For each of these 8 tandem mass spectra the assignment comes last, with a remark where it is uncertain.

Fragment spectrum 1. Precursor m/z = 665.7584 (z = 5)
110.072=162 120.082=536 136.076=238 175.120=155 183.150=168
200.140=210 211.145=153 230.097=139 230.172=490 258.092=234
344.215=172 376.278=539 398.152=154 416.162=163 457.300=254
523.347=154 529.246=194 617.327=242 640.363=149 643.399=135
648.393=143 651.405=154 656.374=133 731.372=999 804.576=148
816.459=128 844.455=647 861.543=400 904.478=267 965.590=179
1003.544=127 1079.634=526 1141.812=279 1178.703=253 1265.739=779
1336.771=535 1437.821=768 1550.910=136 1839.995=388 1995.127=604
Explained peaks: y1 +K(tmt) 376.278, y3 +AK(tmt) 804.576, y5 +N(deam)C(cam) 1079.634, y6 +V 1178.703, y7 +S 1265.739, y8 +A 1336.771, y9 +T 1437.821, y10 +I 1550.910, y13 +SSD 1839.995, b1 +(tmt)-N 344.215, b2 +L 457.300, b3 +C(cam) 617.327, b4 +N 731.372, b5 +I 844.455, a5 816.459, internal-IP-CO 183.150, internal-IP 211.145, internal-PC(cam)-CO 230.097, internal-PC(cam) 258.092, internal-PC(cam)SA 416.162, internal-PC(cam)SAL 529.246, intact tag 230.172
Shortlist:
  (tmt)-NLC(cam)NIPC(cam)SALLSSDITASVN(deam)C(cam)AK(tmt)K(tmt) - strong
PTMs: a TMT 6/10/11-plex tag on the N-terminus, carbamidomethylation on C3, carbamidomethylation on C7, deamidation on N20, carbamidomethylation on C21, a TMT 6/10/11-plex tag on K23 and a TMT 6/10/11-plex tag on K24
Molecular formula: C132[13C]12H245N34[15N]3O45S3
Error: +1.8 ppm
Cleavages seen: 14 of 23

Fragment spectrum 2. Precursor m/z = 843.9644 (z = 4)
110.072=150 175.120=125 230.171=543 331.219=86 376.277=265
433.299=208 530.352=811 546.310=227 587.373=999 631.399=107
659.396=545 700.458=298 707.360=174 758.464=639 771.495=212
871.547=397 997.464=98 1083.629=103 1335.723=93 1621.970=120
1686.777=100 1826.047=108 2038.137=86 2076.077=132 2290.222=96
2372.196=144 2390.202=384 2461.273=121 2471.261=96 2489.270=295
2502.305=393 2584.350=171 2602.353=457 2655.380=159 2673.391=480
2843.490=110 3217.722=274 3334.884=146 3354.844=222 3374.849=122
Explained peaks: y1 +K(tmt) 376.277, y2 +G 433.299, y3 +P 530.352, y4 +G 587.373, y5 +I 700.458, y6 +A 771.495, y11 1335.723, y18 2290.222, y20 +PD 2502.305, b1 +(tmt)-T 331.219, b4 +ASG 546.310, b5 +I 659.396, b6 +V 758.464, b7 +I 871.547, b9 +PD 1083.629, b14 1826.047, b16 +PD 2038.137, b19 +QGE(k) 2390.202, b20 +V 2489.270, b21 +L 2602.353, b22 +A 2673.391, b24 +IG 2843.490, b19-H2O 2372.196, b20-H2O 2471.261, b21-H2O 2584.350, b22-H2O 2655.380, a5 631.399, a20 2461.273, intact tag 230.171
Shortlist:
  (tmt)-TASGIVIPDNAAEK(tmt)PDQGEVLAIGPGK(tmt) with a potassium ion in place of a proton (+37.956 Da); the site is not settled - strong

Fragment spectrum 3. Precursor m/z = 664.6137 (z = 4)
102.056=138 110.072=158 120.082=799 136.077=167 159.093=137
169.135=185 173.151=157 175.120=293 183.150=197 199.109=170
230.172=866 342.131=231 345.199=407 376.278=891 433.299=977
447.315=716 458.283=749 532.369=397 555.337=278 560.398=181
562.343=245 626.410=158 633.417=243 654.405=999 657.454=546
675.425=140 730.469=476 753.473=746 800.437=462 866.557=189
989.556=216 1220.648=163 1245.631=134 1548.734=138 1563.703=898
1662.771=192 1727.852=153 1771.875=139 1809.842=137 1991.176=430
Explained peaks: y1 +K(tmt) 376.278, y2 +A 447.315, y3 +L 560.398, y4 +P 657.454, b1 +(tmt)-D 345.199, b2 +L 458.283, b3 +P 555.337, b4 +V 654.405, b5 +V 753.473, b6 +L 866.557, b9 +PE(ca)D 1245.631, y15-H2O 1771.875, a4 626.410, intact tag 230.172
Shortlist:
  (tmt)-DLPVVLPEDLVPDGTGNPLAK(tmt), carrying a calcium ion in place of two protons (+37.947 Da) at an undetermined site - strong

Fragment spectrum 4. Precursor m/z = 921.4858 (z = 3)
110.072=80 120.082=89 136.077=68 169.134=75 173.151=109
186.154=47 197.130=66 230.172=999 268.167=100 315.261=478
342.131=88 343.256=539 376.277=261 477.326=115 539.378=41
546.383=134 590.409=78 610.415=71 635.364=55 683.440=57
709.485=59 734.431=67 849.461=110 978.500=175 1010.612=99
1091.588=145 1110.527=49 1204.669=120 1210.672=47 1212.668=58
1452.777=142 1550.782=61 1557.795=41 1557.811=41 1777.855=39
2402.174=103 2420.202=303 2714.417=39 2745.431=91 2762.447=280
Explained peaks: y1 +K(tmt) 376.277, y2 +T 477.326, y3 +I 590.409, y7 1010.612, y9 +SD 1212.668, y15 1777.855, y21 2420.202, b1 +(tmt)-I 343.256, b3 +PV 539.378, b4 +A 610.415, b5 +V 709.485, b13 1550.782, y21-H2O 2402.174, a1 315.261, precursor 2762.447, internal-PV-CO 169.134, internal-PV 197.130, internal-PVA 268.167, immonium F 120.082, immonium Y 136.077, intact tag 230.172
Shortlist:
  (tmt)-IPVAVFEGINAGDSDYSAVITK(tmt), carrying a potassium ion in place of a proton (+37.956 Da) at an undetermined site - weak

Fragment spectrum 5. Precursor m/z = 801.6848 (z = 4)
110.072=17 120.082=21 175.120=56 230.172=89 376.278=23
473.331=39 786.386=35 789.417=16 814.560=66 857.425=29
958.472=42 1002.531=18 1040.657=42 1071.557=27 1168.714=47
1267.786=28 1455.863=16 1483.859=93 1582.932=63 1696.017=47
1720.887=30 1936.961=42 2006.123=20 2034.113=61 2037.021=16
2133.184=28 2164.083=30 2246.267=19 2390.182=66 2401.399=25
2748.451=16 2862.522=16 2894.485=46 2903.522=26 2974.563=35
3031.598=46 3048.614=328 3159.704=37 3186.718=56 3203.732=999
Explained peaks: none
Shortlist: unassigned

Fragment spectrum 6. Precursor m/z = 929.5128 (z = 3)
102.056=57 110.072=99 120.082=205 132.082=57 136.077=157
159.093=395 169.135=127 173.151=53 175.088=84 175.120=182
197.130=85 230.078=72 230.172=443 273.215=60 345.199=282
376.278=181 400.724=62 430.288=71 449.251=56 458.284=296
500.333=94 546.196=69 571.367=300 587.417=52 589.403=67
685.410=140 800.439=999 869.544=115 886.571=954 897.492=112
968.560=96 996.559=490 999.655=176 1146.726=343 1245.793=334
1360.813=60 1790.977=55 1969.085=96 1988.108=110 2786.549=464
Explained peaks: y1 +R 175.120, y3 +GK(tmt) 589.403, y6 +PTV 886.571, y7 +L 999.655, y7^2 500.333, y8 +F 1146.726, y9 +V 1245.793, y10 +D 1360.813, y13 +W(ox)NN 1790.977, b1 +(tmt)-D 345.199, b2 +L 458.284, b3 +I 571.367, b4 +N 685.410, b5 +D 800.439, b6 +P 897.492, b7 +V 996.559, y6-NH3 869.544, y15-H2O 1969.085, a2 430.288, a7 968.560, precursor 2786.549, internal-PV-CO 169.135, internal-PV 197.130, internal-ND 230.078, internal-W(ox)NND 546.196, immonium F 120.082, immonium W 159.093, intact tag 230.172
Shortlist:
  (tmt)-DLINDPVW(ox)NNDVFLPTVGK(tmt)R - moderate

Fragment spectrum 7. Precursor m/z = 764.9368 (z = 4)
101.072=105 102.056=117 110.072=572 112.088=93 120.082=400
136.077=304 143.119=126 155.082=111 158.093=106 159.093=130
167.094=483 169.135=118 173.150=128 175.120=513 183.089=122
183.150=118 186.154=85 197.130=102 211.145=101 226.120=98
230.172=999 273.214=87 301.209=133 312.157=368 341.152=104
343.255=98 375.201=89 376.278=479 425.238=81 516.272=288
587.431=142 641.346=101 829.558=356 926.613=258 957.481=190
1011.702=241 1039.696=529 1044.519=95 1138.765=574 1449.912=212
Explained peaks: y1 +R 175.120, y3 +H(cam)F 516.272, y8 1044.519, b1 +(tmt)-K(tmt) 587.431, b3 +IE 829.558, b4 +P 926.613, b5 +L 1039.696, b6 +V 1138.765, b9 +PVD 1449.912, y1-NH3 158.093, a5 1011.702, internal-VP-CO 169.135, internal-PL-CO 183.150, internal-VP 197.130, internal-PL 211.145, internal-PVD 312.157, internal-PVDL 425.238, immonium Q 101.072, immonium E 102.056, immonium H 110.072, immonium R-NH3 112.088, immonium F 120.082, intact tag 230.172
Shortlist:
  (tmt)-K(tmt)IEPLVPVDLVVDHSVQVDH(cam)FR - weak

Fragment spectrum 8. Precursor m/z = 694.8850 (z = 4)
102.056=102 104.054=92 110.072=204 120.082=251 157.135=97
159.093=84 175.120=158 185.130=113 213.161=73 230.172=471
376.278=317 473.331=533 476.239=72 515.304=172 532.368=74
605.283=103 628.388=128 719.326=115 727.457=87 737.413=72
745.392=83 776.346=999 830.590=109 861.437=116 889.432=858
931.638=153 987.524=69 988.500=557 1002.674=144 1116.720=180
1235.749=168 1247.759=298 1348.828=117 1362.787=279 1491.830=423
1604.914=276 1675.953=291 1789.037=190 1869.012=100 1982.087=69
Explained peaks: y1 +K(tmt) 376.278, y2 +P 473.331, y3 +K(tmt) 830.590, y4 +T 931.638, y5 +A 1002.674, y6 +N 1116.720, y7 +M 1247.759, y8 +D 1362.787, y9 +E 1491.830, y10 +I 1604.914, y11 +A 1675.953, y12 +L 1789.037, b2 +(tmt)-DM 476.239, b3 +Q(deam) 605.283, b4 +N 719.326, b5 +G 776.346, b6 +I 889.432, b7 +V 988.500, y9-H2O^2 737.413, a6 861.437, internal-LA-CO 157.135, internal-LA 185.130, internal-IV 213.161, immonium E 102.056, immonium M 104.054, intact tag 230.172
Shortlist:
  (tmt)-DMQ(deam)NGIVLAIEDMNATK(tmt)PK(tmt) - strong
  (tmt)-DMQN(deam)GIVLAIEDMNATK(tmt)PK(tmt) - very weak
Positional isomers that this scan does not fully resolve.
PTMs: a TMT 6/10/11-plex tag on the N-terminus, deamidation on Q3, a TMT 6/10/11-plex tag on K17 and a TMT 6/10/11-plex tag on K19
Molecular formula: C112[13C]12H209N26[15N]3O37S2
Error: -0.4 ppm
Cleavages seen: 17 of 18

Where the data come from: Biological source: Cupriavidus necator H16. Digestion of the proteins employed trypsin. What were the spectra measured on? Q Exactive. The peak lists were processed by MaxQuant, which moves fragments of known charge to their 1+ m/z.